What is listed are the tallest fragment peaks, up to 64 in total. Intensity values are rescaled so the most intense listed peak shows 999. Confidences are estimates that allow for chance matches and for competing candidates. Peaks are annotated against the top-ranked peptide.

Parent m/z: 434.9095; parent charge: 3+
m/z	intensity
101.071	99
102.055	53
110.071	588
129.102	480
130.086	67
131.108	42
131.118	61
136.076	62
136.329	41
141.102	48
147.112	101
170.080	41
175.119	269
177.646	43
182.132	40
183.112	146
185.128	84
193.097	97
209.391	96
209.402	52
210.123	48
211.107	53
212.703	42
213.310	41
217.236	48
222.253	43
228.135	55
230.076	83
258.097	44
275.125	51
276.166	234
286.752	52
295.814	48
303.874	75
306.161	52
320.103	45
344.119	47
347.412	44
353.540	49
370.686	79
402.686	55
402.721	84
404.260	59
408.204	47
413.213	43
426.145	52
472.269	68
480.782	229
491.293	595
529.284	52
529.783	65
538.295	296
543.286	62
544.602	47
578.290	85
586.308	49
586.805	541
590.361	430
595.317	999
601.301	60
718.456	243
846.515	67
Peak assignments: 101.07: Imm-Q, 175.12: y1+, 210.12: b2-H2O+, 211.11: b2-NH3+, 228.14: b2+, 230.08: internal ND, 276.17: y2+, 344.12: internal NDN, 404.26: y3+, 472.27: y8-NH3++, 480.78: y8++, 491.29: y4+, 529.78: y9-NH3++, 538.30: y9++, 586.31: y10-H2O++, 586.81: y10-NH3++, 590.36: y5+, 595.32: y10++, 718.46: y6+, 846.52: y7+
Sequences that fit:
1. INDNQKVSKTR [99%]
Modified residues: none
Elemental formula: C53H95N19O19
Monoisotopic mass: 1301.7052 Da
Error: +1.2 ppm
Share of listed intensity explained: 57%
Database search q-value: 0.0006
Protein match: Troponin T, cardiac muscle (TNNT2, P45379)
Position in protein: 278-288
Species: Homo sapiens

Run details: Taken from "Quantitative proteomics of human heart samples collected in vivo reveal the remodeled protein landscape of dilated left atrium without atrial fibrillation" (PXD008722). The sample derives from Homo sapiens. Sample conditions: material: right atrium biopsy; clinical group: mitral valve regurgitation; fraction: 8. Proteolysis: trypsin. Mass spectrometer: Q Exactive. Fragmentation method: HCD.